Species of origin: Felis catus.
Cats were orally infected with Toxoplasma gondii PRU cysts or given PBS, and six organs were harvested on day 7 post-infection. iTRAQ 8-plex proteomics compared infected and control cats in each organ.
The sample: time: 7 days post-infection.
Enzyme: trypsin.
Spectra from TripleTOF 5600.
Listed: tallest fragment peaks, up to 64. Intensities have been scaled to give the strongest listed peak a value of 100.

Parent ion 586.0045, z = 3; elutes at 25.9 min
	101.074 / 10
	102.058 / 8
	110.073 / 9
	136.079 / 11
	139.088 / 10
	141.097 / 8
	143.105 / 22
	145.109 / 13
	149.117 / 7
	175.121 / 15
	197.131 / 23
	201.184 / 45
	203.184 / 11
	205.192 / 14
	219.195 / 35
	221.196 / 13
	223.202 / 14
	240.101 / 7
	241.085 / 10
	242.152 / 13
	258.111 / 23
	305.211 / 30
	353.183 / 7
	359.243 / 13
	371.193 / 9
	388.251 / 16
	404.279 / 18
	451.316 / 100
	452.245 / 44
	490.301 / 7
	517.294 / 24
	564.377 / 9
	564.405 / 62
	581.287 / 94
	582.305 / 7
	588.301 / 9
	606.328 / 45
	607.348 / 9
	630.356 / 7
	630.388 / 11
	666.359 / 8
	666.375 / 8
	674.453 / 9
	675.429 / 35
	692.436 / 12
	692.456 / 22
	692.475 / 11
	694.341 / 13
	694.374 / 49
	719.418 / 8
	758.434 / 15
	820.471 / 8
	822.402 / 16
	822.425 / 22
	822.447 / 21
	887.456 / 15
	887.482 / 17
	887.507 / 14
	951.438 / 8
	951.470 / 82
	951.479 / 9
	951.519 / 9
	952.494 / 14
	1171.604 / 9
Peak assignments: 305.211 is cleaved tag, 353.183 is internal EIQ-H2O, 371.193 is internal EIQ, 451.316 is y1, 452.245 is b1, 564.405 is y2, 581.287 is b2, 666.375 is a3, 675.429 is y3-NH3, 692.456 is y3, 694.374 is b3, 758.434 is b4-CH4SO, 822.425 is b4, 951.479 is b5
Peptide call: (itraq8)-M(ox)EIQEIQLK(itraq8)
Assignment confidence: toss-up
Other possibilities: (itraq8)-M(ox)ELQEIQLK(itraq8) (toss-up)
The I/L forms fit the peaks equally well.
Observed mass: 1754.992 Da